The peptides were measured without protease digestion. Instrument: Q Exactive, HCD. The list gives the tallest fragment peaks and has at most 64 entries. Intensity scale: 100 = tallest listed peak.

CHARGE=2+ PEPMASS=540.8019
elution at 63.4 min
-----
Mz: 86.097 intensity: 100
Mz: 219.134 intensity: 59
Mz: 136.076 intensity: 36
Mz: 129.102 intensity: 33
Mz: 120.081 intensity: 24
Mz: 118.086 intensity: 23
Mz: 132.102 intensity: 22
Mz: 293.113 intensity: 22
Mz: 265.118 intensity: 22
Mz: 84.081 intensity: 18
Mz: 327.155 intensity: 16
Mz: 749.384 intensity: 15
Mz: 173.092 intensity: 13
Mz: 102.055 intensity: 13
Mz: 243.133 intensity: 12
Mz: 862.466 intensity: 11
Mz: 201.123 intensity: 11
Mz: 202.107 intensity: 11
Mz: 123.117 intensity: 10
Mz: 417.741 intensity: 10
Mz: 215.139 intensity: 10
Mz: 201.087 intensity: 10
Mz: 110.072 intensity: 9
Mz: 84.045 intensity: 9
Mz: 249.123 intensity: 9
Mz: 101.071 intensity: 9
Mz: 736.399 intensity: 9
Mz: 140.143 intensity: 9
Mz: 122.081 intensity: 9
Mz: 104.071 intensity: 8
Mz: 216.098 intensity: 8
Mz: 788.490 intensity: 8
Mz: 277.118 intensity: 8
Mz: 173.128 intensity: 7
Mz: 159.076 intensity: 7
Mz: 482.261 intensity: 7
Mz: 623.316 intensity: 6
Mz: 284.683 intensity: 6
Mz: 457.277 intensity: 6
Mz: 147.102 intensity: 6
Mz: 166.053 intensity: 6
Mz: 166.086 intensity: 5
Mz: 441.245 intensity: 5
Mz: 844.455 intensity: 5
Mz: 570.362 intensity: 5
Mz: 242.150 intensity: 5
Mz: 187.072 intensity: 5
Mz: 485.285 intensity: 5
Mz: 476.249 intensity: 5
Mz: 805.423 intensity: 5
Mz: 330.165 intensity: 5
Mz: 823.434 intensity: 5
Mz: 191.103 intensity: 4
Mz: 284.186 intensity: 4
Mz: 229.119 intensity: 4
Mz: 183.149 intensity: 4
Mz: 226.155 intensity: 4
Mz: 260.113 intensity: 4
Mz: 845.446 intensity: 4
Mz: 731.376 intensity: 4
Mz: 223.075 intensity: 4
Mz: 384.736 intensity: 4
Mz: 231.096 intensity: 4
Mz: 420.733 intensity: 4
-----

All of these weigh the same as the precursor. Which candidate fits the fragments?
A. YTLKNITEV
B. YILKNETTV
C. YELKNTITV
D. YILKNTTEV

Option C: YELKNTITV.

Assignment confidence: secure, 99%
What each peak is: 86.097 imm L/I; 219.134 y2; 136.076 imm Y; 118.086 y1; 293.113 b2; 265.118 a2; 84.081 imm K-NH3; 749.384 b6; 102.055 imm E; 243.133 int. EL; 862.466 b7; 201.123 y2-H2O; 215.139 int. TI; 84.045 imm E-H2O; 216.098 int. NT; 788.490 y7; 482.261 b8++; 457.277 int. LKNT; 844.455 b7-H2O; 845.446 b7-NH3; 731.376 b6-H2O